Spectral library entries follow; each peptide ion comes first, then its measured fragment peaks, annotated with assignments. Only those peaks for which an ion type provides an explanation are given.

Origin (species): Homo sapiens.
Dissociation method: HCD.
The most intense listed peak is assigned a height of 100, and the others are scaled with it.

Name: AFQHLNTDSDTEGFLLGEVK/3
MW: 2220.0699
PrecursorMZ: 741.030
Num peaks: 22
187.072 9 int EG
191.118 18 a2
217.081 11 int TD
231.097 10 int TE
246.181 30 y2
300.155 10 int LGE
432.245 61 y4
484.232 11 b4
545.330 50 y5
597.318 21 b5
658.413 42 y6
711.358 21 b6
805.481 25 y7
812.408 11 b7
862.503 100 y8
927.432 27 b8
991.544 28 y9
997.451 11 b9-NH3
1092.599 16 y10
1129.492 25 b10
1212.525 10 b11-H2O
1416.613 10 b13
How sure: 99%

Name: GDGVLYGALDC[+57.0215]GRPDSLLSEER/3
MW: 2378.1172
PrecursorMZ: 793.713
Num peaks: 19
173.056 6 b2
175.119 10 y1
230.077 14 b3
301.151 22 a4
304.162 12 y2
311.136 6 b4-H2O
329.145 19 b4
414.236 14 a5
442.229 7 b5
709.838 23 y12++
767.353 13 y13++
823.893 16 y14++
833.436 22 y7
859.409 14 y15++
887.924 94 y16++
969.454 100 y17++
1017.484 5 y18-NH3++
1025.999 72 y18++
1045.513 11 y9
How sure: 99%

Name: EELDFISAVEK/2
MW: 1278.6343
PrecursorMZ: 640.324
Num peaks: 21
102.055 27 a1
120.081 45 immonium F
129.102 25 y1-H2O
130.086 18 y1-NH3
147.113 37 y1
229.119 42 int LD
231.097 73 a2
241.081 39 b2-H2O
258.145 27 y2-H2O
259.092 63 b2
276.156 35 y2
354.166 21 b3-H2O
375.224 16 y3
376.185 17 int LDF
446.262 18 y4
469.193 48 b4-H2O
533.293 100 y5
646.375 64 y6
793.445 70 y7
908.471 78 y8
1021.559 42 y9
How sure: 99%